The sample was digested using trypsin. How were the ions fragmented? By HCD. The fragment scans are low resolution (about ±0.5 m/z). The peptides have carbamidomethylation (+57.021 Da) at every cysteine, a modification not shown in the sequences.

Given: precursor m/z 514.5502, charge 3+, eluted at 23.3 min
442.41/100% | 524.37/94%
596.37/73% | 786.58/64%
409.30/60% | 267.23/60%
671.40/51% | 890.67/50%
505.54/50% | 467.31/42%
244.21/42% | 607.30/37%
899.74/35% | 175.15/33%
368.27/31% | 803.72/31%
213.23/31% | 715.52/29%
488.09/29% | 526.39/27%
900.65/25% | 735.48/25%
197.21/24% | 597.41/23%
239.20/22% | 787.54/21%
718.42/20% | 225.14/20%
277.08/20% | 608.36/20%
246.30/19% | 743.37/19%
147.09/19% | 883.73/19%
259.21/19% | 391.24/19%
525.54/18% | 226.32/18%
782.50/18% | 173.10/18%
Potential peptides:
  HETVEM(ox)QM(ox)DYAR - 99%
Elemental formula: C62H96N18O24S2; Monoisotopic mass: 1540.6286 Da; Precursor mass error: +0.1 ppm; Matched intensity: 41%; Bonds covered: 10 of 11; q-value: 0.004; Protein match: Uncharacterized protein (DR_0355, Q9RXF8); Location: 76-87; Protein's organism: Deinococcus radiodurans; Precursor neutral mass: 1540.629 Da; Order taken from the database: H1-E2
Peak labels: 175.15 = y(1); 239.20 = a(2); 246.30 = y(2); 267.23 = b(2); 368.27 = b(3); 391.24 = y(6)-H2O++ or y(3)-H2O; 409.30 = y(3); 467.31 = b(4); 524.37 = y(4); 525.54 = y(4) 13C; 596.37 = b(5); 597.41 = b(5) 13C; 671.40 = y(5); 743.37 = b(6)